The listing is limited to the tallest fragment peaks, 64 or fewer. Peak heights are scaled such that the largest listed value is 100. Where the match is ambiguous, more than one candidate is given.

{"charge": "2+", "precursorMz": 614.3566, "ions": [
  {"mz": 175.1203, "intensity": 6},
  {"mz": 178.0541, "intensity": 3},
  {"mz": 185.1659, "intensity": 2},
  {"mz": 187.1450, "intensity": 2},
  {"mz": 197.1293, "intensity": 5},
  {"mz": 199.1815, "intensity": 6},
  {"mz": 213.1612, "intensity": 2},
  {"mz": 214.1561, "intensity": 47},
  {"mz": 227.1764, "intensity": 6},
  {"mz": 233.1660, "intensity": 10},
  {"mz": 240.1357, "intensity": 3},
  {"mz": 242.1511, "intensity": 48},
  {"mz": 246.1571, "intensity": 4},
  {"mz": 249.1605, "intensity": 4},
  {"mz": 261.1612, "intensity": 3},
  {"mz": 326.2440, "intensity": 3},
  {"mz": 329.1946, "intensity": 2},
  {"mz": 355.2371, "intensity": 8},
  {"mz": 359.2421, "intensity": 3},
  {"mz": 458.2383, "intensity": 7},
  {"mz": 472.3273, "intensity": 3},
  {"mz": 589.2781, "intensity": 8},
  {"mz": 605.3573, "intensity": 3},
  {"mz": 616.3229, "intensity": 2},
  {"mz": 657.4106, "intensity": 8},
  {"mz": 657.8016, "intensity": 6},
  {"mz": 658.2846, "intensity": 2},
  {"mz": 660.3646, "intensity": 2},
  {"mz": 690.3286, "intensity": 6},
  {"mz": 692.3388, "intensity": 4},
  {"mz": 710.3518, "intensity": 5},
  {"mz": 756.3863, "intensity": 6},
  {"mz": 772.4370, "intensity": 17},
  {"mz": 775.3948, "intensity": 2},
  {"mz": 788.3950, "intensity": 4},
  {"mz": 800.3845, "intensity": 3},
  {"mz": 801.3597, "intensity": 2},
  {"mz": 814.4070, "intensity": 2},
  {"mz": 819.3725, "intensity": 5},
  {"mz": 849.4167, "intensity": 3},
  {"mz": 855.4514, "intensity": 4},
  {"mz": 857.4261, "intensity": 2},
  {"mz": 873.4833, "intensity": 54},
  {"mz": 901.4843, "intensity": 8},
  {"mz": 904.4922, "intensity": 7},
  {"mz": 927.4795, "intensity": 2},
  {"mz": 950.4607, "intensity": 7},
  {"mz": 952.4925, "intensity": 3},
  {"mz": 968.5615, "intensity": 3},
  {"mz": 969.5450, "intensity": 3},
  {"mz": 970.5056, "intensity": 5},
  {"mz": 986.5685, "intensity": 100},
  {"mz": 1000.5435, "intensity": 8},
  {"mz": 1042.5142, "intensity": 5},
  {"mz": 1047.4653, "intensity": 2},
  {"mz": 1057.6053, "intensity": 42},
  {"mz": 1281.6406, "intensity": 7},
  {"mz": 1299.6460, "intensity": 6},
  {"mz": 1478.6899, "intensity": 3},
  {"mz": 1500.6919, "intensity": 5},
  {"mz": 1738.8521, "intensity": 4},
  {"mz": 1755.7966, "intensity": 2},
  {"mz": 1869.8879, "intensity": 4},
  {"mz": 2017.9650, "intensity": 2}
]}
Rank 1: (+57.02)-IALTDNALIAR 80%
Observed mass: 1226.699 Da
Peaks accounted for: y1 = 175.1203, internal LI-28 = 199.1815, a2 = 214.1561, internal LI = 227.1764, b2 = 242.1511, y2 = 246.1571, b3 = 355.2371, y3 = 359.2421, y4 = 472.3273, prec-18(2+) = 605.3573, y6 = 657.4106, b7 = 756.3863, y7 = 772.4370, y8 = 873.4833, y9-18 = 968.5615, y9-17 = 969.5450, y9 = 986.5685, y10 = 1057.6053

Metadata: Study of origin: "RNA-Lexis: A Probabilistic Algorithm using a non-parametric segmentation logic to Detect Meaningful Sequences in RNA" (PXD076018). Organism of origin: Homo sapiens. Digestion protease: trypsin. Spectrometer: Orbitrap Exploris 480. Where isotope peaks gave a fragment's charge, it was converted to its singly charged m/z.